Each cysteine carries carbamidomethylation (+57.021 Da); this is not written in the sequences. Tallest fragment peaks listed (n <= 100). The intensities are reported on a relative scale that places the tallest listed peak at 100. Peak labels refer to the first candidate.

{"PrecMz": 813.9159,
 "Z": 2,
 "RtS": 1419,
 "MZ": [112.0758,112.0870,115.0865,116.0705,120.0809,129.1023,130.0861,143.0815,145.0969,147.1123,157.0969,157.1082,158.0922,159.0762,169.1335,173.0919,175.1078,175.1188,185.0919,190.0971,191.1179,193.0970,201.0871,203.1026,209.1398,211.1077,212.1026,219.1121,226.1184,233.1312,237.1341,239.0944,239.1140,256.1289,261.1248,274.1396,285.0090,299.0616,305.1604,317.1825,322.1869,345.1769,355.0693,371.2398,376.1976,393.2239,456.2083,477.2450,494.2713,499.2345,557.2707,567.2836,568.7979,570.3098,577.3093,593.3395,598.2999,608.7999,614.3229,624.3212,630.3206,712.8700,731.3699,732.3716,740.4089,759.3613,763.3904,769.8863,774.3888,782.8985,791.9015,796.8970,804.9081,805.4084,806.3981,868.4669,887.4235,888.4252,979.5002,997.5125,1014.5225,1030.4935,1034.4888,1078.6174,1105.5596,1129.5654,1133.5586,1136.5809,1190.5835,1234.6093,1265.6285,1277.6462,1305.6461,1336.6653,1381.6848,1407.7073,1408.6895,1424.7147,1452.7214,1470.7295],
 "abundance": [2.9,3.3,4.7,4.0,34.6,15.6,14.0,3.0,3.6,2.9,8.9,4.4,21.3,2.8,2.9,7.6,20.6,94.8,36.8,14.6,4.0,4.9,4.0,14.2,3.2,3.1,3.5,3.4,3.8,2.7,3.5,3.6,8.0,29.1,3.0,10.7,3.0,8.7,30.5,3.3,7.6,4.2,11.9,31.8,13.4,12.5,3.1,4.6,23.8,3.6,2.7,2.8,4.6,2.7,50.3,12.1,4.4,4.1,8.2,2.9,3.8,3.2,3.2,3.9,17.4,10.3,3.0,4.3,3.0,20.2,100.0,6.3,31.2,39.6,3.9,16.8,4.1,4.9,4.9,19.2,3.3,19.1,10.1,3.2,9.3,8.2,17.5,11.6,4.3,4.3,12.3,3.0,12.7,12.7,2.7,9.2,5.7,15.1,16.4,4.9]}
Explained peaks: 175.1188 = y1 +R | 322.1869 = y2 +F | 393.2239 = y3 +A | 494.2713 = y4 +T | 593.3395 = y5 +V | 740.4089 = y6 +F | 868.4669 = y7 +Q | 997.5125 = y8 +E | 577.3093 = y9++ +R | 712.8700 = y12++ +AAE | 763.3904 = y13++ +T | 203.1026 = b2 +TT | 274.1396 = b3 +A | 345.1769 = b4 +A | 630.3206 = b6 +ER | 759.3613 = b7 +E | 887.4235 = b8 +Q | 1034.4888 = b9 +F | 1133.5586 = b10 +V | 567.2836 = b10++ | 1234.6093 = b11 +T | 1305.6461 = b12 +A | 1452.7214 = b13 +F | 157.1082 = y1-H2O | 158.0922 = y1-NH3 | 305.1604 = y2-NH3 | 376.1976 = y3-NH3 | 477.2450 = y4-NH3 | 979.5002 = y8-H2O | 1136.5809 = y9-NH3 | 568.7979 = y9-NH3++ | 1265.6285 = y10-NH3 | 1336.6653 = y11-NH3 | 1407.7073 = y12-NH3 | 185.0919 = b2-H2O | 256.1289 = b3-H2O | 456.2083 = b5-H2O | 608.7999 = b11-H2O++ | 175.1078 = a2 | 317.1825 = a4 | 731.3699 = a7 | 1105.5596 = a10 | 1277.6462 = a12 | 1424.7147 = a13 | 804.9081 = parent-H2O++ | 805.4084 = parent-NH3++ | 115.0865 = internal AA-CO | 143.0815 = internal AA | 145.0969 = internal TA-CO | 173.0919 = internal TA | 191.1179 = internal AF-CO | 201.0871 = internal AE | 219.1121 = internal AF | 112.0870 = immonium R-NH3 | 120.0809 = immonium F
Shortlist:
1) TTAAEREQFVTAFR | 99%
Modifications: none
Chemical formula: C71H111N21O23
Calculated monoisotopic mass: 1625.8162 Da
Precursor mass error: +0.7 ppm
Bonds covered: 13 of 13
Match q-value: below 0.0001
Neutral mass: 1625.817 Da
Residues whose order the peaks leave open: none

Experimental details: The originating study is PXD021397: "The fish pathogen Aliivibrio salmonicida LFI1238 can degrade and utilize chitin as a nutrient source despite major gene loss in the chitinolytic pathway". The sample analysed here came from Aliivibrio salmonicida LFI1238. Experimental condition: strain: LFI1238; medium: minimal medium with 1% beta-chitin as sole carbon source; time: mid-exponential phase. Proteolysis: trypsin. MS/MS on Q Exactive, fragmentation by HCD.